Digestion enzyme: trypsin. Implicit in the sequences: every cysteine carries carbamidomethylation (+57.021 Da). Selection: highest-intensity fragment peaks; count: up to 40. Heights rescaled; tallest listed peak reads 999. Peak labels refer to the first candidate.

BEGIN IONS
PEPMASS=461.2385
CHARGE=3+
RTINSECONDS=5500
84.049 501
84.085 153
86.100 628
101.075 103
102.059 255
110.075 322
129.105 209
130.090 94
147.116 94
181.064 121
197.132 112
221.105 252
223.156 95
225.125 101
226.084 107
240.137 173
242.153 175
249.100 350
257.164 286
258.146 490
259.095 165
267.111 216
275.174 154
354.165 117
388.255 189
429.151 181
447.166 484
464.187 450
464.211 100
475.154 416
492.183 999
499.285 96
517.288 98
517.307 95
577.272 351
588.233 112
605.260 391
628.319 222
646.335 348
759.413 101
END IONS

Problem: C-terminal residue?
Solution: Lysine, written K.

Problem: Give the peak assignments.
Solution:
m/z 147.116: y1+
m/z 275.174: y2+
m/z 388.255: y3+
m/z 517.307: y4+
m/z 646.335: y5+
m/z 759.413: y6+
m/z 257.164: y2-H2O+
m/z 258.146: y2-NH3+
m/z 499.285: y4-H2O+
m/z 628.319: y5-H2O+
m/z 226.084: b2-H2O+
m/z 492.183: b4-H2O+
m/z 605.260: b5-H2O+

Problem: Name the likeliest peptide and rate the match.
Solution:
  ENEHIIEELQK (confident)

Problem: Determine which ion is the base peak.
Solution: Peak at m/z 492.183, assigned b4-H2O+: the first 4 residues (ENEH), charge 1+ after loss of water.

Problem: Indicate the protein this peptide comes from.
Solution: PorB subunit of pyruvate:flavodoxin oxidoreductase (porB, O68224, Helicobacter pylori), residues 287 to 297; number of other genes with the same peptide: 15.